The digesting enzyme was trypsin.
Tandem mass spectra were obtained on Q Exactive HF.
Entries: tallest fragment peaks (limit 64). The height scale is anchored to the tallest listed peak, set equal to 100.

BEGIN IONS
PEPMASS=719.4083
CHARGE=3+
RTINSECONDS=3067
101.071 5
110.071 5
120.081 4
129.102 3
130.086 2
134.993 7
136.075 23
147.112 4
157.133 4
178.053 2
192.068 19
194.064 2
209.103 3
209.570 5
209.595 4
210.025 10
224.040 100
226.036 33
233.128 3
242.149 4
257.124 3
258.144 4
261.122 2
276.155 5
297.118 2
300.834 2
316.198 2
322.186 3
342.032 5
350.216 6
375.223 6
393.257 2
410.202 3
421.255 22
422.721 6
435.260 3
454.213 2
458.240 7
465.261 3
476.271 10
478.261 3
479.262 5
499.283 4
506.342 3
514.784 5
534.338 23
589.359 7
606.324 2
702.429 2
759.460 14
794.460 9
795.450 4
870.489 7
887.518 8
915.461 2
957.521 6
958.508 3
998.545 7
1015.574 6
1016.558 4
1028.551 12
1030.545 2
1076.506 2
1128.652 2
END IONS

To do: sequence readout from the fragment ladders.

Neutral mass 2155.203 Da (precursor m/z 719.4083, 3+).

Beginning at water plus a proton (19.018), read the y ions from the C-terminus:
y1 147.112: +128.094 = K
y2 276.155: +129.043 = E
y3 375.223: +99.068 = V
y4 476.271: +101.048 = T
y5 589.359: +113.088 = L/I
y6 702.429: +113.070 = L/I
y7 759.460: +57.031 = G
y8 887.518: +128.058 = Q
y9 1015.574: +128.056 = Q
y10 1128.652: +113.078 = L/I
Remaining mass between the last y ion and MH+: 1027.56 = an unread stretch

b ions, from the N-terminus, starting at a proton (1.007):
b ion 350.216: +349.209 = an unread stretch
b ion 421.255: +71.039 = A
b ion 534.338: +113.083 = L/I
b ion 794.460: +260.122 = a gap (could be L/I + M(+15.99), or P + Y, in either order)
b ion 957.521: +163.061 = Y
b ion 1028.551: +71.030 = A

From these steps alone: [gap 349.209]AL[gap 260.122]YALQQGLLTVEK. L = Leu or Ile.

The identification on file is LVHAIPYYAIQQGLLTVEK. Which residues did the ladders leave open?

- LVH: calculated 349.211, observed 349.209
- PY: calculated 260.116, observed 260.122
Total: 2155.204 Da calculated, 2155.203 Da from the precursor.

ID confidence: confident
Fragment assignments:
147.112  y1
276.155  y2
375.223  y3
476.271  y4
589.359  y5
702.429  y6
759.460  y7
887.518  y8
1015.574  y9
1128.652  y10
350.216  b3
421.255  b4
534.338  b5
316.198  b6 2+
794.460  b7
957.521  b8
479.262  b8 2+
1028.551  b9
514.784  b9 2+
129.102  y1-H2O
130.086  y1-NH3
258.144  y2-H2O
870.489  y8-NH3
435.260  y8-H2O 2+
998.545  y9-NH3
499.283  y9-H2O 2+
393.257  a4
506.342  a5
209.103  int HA
233.128  int PY-CO
242.149  int IQ
257.124  int QQ
261.122  int PY
322.186  int HAI
101.071  immonium Q
110.071  immonium H
136.075  immonium Y